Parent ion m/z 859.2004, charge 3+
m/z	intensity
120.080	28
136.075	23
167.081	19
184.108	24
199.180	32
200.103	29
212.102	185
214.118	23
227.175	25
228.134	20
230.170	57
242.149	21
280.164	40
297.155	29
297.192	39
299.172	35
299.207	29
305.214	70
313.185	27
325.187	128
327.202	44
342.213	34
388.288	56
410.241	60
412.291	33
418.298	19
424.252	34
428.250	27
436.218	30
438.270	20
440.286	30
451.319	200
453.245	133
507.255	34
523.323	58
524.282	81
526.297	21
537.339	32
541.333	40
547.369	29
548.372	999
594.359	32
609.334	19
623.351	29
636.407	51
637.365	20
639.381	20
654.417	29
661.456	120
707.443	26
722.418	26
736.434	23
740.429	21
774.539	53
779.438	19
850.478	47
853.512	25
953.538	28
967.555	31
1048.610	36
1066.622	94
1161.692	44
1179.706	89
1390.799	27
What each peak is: 451.32 y1 +K[TMTpro]; 548.37 y2 +P; 661.46 y3 +L; 774.54 y4 +L; 227.18 b2 +LL; 440.29 b5 +GGV; 541.33 b6 +T; 654.42 b7 +I; 853.51 b9 +AQ; 967.56 b11 +GG; 1066.62 b12 +V; 1179.71 b13 +L; 1390.80 b15 +PN; 523.32 b6-H2O; 636.41 b7-H2O; 707.44 b8-H2O; 1048.61 b12-H2O; 1161.69 b13-H2O; 199.18 a2; 412.29 a5; 184.11 int PN-CO; 200.10 int AQ; 212.10 int PN; 214.12 int GGV; 228.13 int NI; 242.15 int IQ; 299.17 int QAV; 313.19 int IAQ; 325.19 int LPN; 327.20 int LGGV; 424.25 int VLPN; 438.27 int LPNI; 453.25 int PNIQ; 524.28 int PNIQA; 623.35 int PNIQAV; 305.21 cleaved tag
Top hit: LLGGVTIAQGGVLPNIQAVLLPK[TMTpro]
Confidence in the match: 0.99
PTMs: a TMTpro tag on K23
Chemical formula: C113[13C]7H208N28[15N]2O31
Error: -0.1 ppm
Explained intensity: 77%
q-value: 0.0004
Order not shown by the fragments: G3-V5, A8-Q9, P14-N15, I16-V19

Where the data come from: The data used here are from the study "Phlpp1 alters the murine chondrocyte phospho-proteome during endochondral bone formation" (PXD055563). Source species: Mus musculus. Sample conditions: material: chondrocytes; extract: total protein (unenriched); fraction: 01. The peptides come from proteins digested with trypsin. Mass spectrometer: Orbitrap Fusion Lumos.